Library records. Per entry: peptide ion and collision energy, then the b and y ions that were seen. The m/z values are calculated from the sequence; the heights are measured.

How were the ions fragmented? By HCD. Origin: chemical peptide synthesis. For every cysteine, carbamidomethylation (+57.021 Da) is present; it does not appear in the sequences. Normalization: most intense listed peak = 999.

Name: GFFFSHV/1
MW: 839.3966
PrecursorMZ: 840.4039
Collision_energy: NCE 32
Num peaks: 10
205.097 120 b2
255.145 999 y2
342.177 559 y3
352.166 350 b3
489.246 220 y4
499.234 50 b4
586.266 50 b5
636.314 130 y5
723.325 190 b6
783.382 20 y6

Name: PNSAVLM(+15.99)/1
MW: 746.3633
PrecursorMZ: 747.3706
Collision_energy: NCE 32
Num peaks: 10
166.053 190 y1
212.103 310 b2
279.137 350 y2
299.135 480 b3
370.172 999 b4
378.206 80 y3
449.243 20 y4
469.241 639 b5
536.275 20 y5
582.325 180 b6